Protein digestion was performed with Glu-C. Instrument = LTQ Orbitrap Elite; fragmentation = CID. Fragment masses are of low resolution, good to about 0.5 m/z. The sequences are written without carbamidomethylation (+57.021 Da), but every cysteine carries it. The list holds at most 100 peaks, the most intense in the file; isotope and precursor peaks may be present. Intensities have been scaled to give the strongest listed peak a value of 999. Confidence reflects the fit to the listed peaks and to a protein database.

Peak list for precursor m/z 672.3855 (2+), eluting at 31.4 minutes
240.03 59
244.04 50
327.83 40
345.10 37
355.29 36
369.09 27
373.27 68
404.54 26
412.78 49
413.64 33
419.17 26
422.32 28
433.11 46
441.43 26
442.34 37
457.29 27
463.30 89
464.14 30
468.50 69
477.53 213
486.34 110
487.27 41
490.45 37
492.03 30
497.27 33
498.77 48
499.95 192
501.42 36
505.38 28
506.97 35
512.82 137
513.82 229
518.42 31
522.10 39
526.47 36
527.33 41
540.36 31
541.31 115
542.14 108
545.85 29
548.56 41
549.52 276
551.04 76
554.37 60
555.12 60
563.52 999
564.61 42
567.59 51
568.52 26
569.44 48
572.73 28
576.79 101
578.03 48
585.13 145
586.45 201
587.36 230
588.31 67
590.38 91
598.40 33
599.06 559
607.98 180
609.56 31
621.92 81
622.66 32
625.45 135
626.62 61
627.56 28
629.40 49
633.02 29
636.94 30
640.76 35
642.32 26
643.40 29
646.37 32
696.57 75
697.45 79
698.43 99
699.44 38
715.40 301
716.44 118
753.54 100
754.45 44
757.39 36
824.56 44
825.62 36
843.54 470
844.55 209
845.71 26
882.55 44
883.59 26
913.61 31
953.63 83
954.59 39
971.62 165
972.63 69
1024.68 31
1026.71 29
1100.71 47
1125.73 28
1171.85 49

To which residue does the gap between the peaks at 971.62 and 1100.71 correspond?
The gap comes to 129.09. The residue that fits is glutamate (E), residue mass 129.04.

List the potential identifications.
* TAAEKKQRLVAE 99%

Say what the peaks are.
ion	m/z
b3	244.04
a4	345.10
b4-H2O	355.29
b4	373.27
y8-H2O++	477.53
y8++	486.34
b5	501.42
b9++	513.82
b10++	563.52
y10++	586.45
y5	587.36
y5 iso1	588.31
b11++	599.06
y11++	621.92
b6	629.40
y6-H2O	697.45
y6-NH3	698.43
y6-NH3 iso1	699.44
y6	715.40
y6 iso1	716.44
b7	757.39
y7	843.54
y7 iso1	844.55
b8	913.61
y8-H2O	953.63
y8	971.62
y8 iso1	972.63
b9	1026.71
y9	1100.71
b10	1125.73

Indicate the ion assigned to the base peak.
The peak at m/z 563.52 is the ion b10++, which here means the first 10 residues (TAAEKKQRLV), charge 2+.

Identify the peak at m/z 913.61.
The ion at m/z 913.61 is b8, corresponding to the first 8 residues (TAAEKKQR), charge 1+.